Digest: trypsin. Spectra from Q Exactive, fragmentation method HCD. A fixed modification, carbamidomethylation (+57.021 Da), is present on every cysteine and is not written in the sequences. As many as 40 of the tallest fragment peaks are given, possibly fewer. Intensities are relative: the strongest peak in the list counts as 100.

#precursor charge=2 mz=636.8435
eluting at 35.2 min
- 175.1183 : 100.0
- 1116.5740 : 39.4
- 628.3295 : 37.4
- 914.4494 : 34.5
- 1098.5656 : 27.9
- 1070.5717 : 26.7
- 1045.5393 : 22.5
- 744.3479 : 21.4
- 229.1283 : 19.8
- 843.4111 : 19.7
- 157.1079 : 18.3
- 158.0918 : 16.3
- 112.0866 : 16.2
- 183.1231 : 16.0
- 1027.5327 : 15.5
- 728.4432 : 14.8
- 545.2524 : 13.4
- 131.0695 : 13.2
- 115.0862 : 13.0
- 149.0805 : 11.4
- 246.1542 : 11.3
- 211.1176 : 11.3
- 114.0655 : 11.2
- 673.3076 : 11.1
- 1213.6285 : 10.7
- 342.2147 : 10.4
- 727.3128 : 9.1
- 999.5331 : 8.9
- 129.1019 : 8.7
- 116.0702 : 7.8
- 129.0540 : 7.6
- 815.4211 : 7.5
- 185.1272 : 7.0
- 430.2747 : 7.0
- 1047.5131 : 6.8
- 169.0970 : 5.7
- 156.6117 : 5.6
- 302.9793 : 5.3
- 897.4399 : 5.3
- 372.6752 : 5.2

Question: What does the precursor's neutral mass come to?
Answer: With 1.00728 as the proton mass, (m/z − 1.00728) × 2 = 1271.672 Da.

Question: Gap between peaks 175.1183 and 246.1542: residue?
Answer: Peak-to-peak difference 71.0359; matches alanine (A), residue mass 71.0371.

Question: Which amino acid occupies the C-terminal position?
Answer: The residue is arginine (R).

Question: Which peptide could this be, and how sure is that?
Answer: RAMGEQAVALAR (0.99)

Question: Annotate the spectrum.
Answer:
| m/z | ion |
|---|---|
| 112.0866 | immonium R-NH3 |
| 157.1079 | y1-H2O |
| 158.0918 | y1-NH3 |
| 175.1183 | y1 |
| 185.1272 | int AL |
| 211.1176 | b2-NH3 |
| 229.1283 | y2-NH3 |
| 246.1542 | y2 |
| 342.2147 | y3-NH3 |
| 372.6752 | b7 2+ |
| 430.2747 | y4 |
| 545.2524 | b5 |
| 628.3295 | precursor-NH3 2+ |
| 673.3076 | b6 |
| 727.3128 | b7-NH3 |
| 728.4432 | y7 |
| 744.3479 | b7 |
| 815.4211 | a8 |
| 843.4111 | b8 |
| 914.4494 | b9 |
| 999.5331 | a10 |
| 1027.5327 | b10 |
| 1045.5393 | y10 |
| 1070.5717 | a11 |
| 1098.5656 | b11 |
| 1116.5740 | y11 |